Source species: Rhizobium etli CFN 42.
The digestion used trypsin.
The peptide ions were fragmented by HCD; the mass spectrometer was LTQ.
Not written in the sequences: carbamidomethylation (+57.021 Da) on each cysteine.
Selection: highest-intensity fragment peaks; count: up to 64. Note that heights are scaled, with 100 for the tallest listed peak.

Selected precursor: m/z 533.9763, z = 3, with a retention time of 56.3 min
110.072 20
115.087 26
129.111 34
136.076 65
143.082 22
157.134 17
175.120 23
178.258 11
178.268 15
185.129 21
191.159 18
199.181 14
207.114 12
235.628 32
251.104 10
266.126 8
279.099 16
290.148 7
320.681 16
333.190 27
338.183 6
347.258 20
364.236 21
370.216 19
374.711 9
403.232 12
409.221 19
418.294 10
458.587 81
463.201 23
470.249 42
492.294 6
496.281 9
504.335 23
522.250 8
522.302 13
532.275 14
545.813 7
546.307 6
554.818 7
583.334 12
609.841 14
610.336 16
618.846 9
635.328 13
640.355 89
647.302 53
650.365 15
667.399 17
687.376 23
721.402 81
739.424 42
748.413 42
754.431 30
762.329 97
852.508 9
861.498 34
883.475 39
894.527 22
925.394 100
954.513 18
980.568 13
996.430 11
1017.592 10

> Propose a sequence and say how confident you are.
LLHQQGAIVGLHGTR
Reliability: very high, 99%

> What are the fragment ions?
175.12 is y1 +R, 333.19 is y3 +GT, 470.25 is y4 +H, 235.63 is y4^2, 583.33 is y5 +L, 640.36 is y6 +G, 320.68 is y6^2, 739.42 is y7 +V, 370.22 is y7^2, 852.51 is y8 +I, 980.57 is y10 +GA, 554.82 is y11^2 +Q, 618.85 is y12^2 +Q, 687.38 is y13^2 +H, 458.59 is y13^3, 496.28 is y14^3 +L, 364.24 is b3 +LLH, 492.29 is b4 +Q, 748.41 is b7 +QGA, 374.71 is b7^2, 861.50 is b8 +I, 1017.59 is b10 +VG, 545.81 is y11-H2O^2, 546.31 is y11-NH3^2, 609.84 is y12-H2O^2, 610.34 is y12-NH3^2, 199.18 is a2, 157.13 is internal AI-CO, 185.13 is internal AI, 266.13 is internal HQ, 409.22 is internal LHGT, 110.07 is immonium H
Probable second peptide in the scan: AAYDDELDR/2 at m/z 534.24, with 143.08 is b2, 290.15 is y2, 403.23 is y3, 532.28 is y4, 647.30 is y5, 762.33 is y6, 925.39 is y7, 996.43 is y8